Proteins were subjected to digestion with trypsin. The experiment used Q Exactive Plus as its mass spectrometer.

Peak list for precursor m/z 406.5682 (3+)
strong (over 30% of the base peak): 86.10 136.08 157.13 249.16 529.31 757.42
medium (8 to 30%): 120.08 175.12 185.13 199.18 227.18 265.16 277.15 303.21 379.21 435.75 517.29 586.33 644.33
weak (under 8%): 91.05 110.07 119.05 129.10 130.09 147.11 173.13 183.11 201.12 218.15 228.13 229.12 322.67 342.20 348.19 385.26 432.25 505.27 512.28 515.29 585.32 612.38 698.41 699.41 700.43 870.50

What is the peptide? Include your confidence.
1) ALYIIDPEKR (very high)

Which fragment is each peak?
- 86.10: imm(L/I)
- 136.08: imm(Y)
- 157.13: a2
- 175.12: y1
- 185.13: b2
- 199.18: internal II-CO
- 201.12: internal ID-CO
- 227.18: internal II
- 229.12: internal ID
- 249.16: internal LY-CO
- 265.16: y4^2
- 277.15: internal LY
- 303.21: y2
- 322.67: y5^2
- 342.20: internal IID
- 348.19: b3
- 379.21: y6^2
- 432.25: y3
- 435.75: y7^2
- 505.27: internal YIID
- 512.28: y4-NH3
- 517.29: y8^2
- 529.31: y4
- 644.33: y5
- 757.42: y6
- 870.50: y7

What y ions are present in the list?
y1, y2, y3, y4, y5, y6, y7 and y8.

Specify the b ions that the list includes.
b2 and b3.